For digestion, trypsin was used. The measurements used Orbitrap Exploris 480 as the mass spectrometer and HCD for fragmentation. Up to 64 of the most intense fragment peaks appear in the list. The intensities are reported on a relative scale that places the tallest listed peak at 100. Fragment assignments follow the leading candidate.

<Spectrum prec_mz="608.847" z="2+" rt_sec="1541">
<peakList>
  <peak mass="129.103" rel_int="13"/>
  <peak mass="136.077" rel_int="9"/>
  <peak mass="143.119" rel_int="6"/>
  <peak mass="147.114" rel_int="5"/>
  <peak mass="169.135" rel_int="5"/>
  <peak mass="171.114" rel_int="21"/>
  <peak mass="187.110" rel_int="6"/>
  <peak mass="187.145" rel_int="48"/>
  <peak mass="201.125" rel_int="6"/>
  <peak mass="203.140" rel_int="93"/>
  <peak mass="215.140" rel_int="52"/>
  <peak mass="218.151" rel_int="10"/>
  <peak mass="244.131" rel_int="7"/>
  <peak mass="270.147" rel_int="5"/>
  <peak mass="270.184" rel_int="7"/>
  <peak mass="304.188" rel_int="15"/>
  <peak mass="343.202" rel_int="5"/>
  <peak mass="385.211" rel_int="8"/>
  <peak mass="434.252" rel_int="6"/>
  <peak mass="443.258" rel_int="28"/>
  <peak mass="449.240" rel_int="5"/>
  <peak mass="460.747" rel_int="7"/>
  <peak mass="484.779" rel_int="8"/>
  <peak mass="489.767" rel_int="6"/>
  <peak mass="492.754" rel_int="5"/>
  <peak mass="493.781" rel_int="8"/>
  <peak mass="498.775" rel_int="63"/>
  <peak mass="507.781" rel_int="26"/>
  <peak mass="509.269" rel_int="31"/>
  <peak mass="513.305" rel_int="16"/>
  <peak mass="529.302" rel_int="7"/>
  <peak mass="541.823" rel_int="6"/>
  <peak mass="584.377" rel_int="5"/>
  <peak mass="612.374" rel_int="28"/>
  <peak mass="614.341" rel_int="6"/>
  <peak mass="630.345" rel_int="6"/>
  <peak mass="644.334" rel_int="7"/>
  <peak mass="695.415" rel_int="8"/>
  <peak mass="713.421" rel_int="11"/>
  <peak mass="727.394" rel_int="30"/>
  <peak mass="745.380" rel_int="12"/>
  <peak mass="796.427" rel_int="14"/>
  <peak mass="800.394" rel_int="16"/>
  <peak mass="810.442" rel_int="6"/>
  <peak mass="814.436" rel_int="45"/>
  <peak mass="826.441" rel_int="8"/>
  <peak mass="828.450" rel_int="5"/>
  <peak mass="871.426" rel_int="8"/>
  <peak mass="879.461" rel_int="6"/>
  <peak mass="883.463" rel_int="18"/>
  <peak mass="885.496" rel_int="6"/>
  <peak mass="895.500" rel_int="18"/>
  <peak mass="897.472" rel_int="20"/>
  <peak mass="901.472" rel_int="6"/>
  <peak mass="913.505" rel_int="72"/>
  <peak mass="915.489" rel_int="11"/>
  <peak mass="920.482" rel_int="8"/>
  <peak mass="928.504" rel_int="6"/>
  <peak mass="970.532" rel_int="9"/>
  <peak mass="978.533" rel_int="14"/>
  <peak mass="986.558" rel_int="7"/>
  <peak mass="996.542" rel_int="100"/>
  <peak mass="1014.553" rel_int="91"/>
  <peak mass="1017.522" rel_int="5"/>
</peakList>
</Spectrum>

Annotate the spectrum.
996.542: b10-H2O, 203.140: y2, 1014.553: b10, 913.505: b9, 498.775: b10-H2O^2, 215.140: TL internal, 187.145: TL-CO internal, 814.436: b8, 612.374: b6, 507.781: b10^2, 171.114: b2, 895.500: b9-H2O, 513.305: b5, 304.188: y3, 796.427: b8-H2O, 385.211: b4, 986.558: a10, 244.131: DK internal, 270.184: b3, 187.110: SV internal, 201.125: VT internal, 143.119: a2, 343.202: VDK internal, 584.377: a6

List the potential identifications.
LGVDKVDSVTLA
Estimated probability: 99%

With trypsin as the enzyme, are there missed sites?
1; cleavage was missed after K5.

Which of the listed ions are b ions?
b2, b3, b4, b5, b6, b8, b9 and b10.

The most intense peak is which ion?
The m/z 996.542 peak is b10-H2O, meaning the first 10 residues (LGVDKVDSVT), charge 1+ after loss of water.